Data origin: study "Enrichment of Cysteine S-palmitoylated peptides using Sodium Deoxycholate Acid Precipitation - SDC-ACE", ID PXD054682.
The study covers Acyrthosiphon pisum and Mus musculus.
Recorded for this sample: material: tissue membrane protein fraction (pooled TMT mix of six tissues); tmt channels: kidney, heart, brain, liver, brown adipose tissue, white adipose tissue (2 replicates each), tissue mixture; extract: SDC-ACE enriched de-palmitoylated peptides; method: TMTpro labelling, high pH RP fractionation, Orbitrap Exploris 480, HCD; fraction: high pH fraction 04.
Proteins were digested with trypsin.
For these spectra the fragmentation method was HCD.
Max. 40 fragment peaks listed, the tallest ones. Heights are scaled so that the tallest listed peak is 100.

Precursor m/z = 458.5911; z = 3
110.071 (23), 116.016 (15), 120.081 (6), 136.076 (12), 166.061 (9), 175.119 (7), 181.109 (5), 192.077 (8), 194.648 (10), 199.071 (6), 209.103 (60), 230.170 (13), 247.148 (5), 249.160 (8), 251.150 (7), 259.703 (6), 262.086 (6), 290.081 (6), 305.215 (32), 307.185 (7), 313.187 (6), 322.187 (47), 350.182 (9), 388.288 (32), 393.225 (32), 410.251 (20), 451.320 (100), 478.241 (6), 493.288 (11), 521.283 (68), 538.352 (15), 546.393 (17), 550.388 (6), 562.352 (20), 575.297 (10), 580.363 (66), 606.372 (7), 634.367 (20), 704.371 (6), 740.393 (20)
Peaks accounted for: y1 451.320 | b5 521.283 | y2 580.363 | b2 209.103 | b3 322.187 | b4 393.225 | cleaved tag 305.215 | imm(H) 110.071 | b6 634.367 | y3 740.393 | y2-H2O 562.352 | a5 493.288 | a6 606.372 | int HI 251.150 | int IAQ 313.187 | int C[Carbamidomethyl]E 290.081 | int C[Carbamidomethyl]E-CO 262.086 | a2 181.109
Interpretation: AHIAQLC[Carbamidomethyl]EK[TMTpro]
How sure: very high
Modified residues: carbamidomethylation on C7 and a TMTpro tag on K9
Precursor error: +4.2 ppm
Explained intensity: 70%
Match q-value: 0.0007